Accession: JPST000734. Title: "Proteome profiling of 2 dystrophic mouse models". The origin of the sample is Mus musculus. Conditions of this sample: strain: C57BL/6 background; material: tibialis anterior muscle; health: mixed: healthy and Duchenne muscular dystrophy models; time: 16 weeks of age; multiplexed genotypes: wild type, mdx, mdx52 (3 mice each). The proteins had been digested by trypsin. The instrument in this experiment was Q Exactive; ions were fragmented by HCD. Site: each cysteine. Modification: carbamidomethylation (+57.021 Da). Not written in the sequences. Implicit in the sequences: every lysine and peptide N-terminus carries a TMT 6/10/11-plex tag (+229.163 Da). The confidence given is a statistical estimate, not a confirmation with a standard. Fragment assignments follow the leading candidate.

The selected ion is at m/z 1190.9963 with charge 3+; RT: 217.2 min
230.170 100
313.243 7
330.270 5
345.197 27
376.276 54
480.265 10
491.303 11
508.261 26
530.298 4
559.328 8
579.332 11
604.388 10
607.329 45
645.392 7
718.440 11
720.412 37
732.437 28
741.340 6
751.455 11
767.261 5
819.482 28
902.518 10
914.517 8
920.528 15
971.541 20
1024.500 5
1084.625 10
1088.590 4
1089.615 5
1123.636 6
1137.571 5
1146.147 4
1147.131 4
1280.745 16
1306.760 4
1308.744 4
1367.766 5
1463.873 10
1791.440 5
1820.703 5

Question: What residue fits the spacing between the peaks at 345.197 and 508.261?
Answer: They sit 163.064 apart, and that matches tyrosine (Y) (residue mass 163.063).

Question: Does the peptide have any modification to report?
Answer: No, none.

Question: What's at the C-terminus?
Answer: Lysine, i.e. K.

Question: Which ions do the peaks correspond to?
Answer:
* 230.17 = whole tag
* 345.20 = b1
* 376.28 = y1
* 480.27 = a2
* 491.30 = y2
* 508.26 = b2
* 530.30 = internal PVIGY
* 579.33 = a3
* 604.39 = y3
* 607.33 = b3
* 645.39 = internal TWK
* 720.41 = b4
* 732.44 = b8++
* 751.46 = y4
* 819.48 = b5
* 902.52 = b6-H2O
* 914.52 = y5
* 920.53 = b6
* 971.54 = y6
* 1084.63 = y7
* 1088.59 = b7-H2O
* 1280.75 = y9
* 1367.77 = y10
* 1463.87 = b8

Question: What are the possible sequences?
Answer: DYVIVTWKPPNTTTESPVIGYFIDK
Reliability: 0.99

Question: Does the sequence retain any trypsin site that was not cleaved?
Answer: Missed cleavages: none.

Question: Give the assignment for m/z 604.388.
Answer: The ion at m/z 604.388 is y3, corresponding to the last 3 residues (IDK), charge 1+.

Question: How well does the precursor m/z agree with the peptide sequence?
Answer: m/z calculated: 1190.9949. Resulting error: +1.1 ppm.

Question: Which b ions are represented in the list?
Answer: b1, b2, b3, b4, b5, b6 and b8.